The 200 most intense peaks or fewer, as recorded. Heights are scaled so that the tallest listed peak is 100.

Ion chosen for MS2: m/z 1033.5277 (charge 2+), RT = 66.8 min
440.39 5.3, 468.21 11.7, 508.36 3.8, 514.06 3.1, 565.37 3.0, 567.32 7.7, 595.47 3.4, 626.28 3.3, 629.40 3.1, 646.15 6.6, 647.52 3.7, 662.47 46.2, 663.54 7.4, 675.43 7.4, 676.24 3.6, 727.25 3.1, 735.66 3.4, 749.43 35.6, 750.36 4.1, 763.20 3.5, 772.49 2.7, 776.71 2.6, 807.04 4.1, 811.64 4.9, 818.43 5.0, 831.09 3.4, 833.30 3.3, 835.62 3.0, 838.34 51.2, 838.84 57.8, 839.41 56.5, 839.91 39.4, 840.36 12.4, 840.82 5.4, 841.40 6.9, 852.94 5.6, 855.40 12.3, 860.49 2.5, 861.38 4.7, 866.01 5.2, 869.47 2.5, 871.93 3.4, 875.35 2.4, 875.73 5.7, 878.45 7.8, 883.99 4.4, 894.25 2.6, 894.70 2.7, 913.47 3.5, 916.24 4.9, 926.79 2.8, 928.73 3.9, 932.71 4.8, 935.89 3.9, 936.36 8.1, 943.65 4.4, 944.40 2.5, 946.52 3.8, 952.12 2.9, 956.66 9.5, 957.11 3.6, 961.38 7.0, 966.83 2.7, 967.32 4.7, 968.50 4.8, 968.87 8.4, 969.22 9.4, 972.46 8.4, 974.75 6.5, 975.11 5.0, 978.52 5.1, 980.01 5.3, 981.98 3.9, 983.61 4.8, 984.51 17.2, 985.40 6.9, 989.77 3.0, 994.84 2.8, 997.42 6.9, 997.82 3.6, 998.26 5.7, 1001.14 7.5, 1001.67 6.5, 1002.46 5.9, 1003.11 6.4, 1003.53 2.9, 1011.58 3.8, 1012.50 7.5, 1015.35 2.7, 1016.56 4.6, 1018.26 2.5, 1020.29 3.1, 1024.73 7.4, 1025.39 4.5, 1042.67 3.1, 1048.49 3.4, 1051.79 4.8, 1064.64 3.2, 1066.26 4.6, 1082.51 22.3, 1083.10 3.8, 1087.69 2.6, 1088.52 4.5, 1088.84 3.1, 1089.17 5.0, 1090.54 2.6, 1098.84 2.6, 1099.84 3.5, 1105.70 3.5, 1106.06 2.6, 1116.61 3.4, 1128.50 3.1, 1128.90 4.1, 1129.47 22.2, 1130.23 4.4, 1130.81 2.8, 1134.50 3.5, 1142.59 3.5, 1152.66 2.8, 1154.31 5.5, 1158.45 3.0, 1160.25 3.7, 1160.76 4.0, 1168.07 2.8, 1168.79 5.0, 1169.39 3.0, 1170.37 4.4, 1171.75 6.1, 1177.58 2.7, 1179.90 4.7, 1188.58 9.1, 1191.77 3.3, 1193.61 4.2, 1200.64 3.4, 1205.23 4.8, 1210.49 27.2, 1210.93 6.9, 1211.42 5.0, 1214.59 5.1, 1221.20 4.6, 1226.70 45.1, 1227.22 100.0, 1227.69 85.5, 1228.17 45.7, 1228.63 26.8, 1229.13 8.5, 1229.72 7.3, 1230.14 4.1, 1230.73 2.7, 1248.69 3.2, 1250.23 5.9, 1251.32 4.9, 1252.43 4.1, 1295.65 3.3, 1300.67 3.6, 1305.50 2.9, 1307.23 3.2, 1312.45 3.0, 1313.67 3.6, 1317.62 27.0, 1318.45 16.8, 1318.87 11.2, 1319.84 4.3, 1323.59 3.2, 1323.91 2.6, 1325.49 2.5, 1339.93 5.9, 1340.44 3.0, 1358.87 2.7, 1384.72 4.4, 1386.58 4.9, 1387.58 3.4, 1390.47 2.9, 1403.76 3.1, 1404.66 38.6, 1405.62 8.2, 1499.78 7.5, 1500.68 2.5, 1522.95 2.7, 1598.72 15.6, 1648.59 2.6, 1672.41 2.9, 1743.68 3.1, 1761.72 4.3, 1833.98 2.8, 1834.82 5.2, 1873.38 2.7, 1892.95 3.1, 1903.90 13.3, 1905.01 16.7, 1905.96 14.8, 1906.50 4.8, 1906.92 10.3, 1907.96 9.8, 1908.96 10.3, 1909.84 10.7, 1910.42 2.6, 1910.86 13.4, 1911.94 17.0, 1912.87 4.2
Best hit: (tmtpro)-YVC(cam)QEGFESPGGK(tmtpro)
Confidence in the match: secure
Chemical formula: C79[13C]14H142N18[15N]4O28S
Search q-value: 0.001
Residues the ladder does not order: C3-Q4, G6-F7, G12-K13
Identified fragments:
- b1, 468.21
- y2, 508.36
- y3, 565.37
- b2, 567.32
- y4, 662.47
- y4 13C, 663.54
- y5, 749.43
- b4-NH3, 838.34
- b4, 855.40
- y6-H2O, 860.49
- b5, 984.51
- b5 13C, 985.40
- y8, 1082.51
- b7, 1188.58
- y9-H2O, 1193.61
- b8, 1317.62
- b8 13C, 1318.45
- b9, 1404.66
- b9 13C, 1405.62
- y11, 1499.78
- y11 13C, 1500.68
- y12 or b12-NH3, 1598.72

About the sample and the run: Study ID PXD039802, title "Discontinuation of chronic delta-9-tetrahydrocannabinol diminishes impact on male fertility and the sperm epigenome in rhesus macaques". The sample material stems from Macaca mulatta. Digestion of the proteins employed trypsin. The spectra were recorded on Orbitrap Fusion. MS2 resolution: low (0.5 m/z tolerance).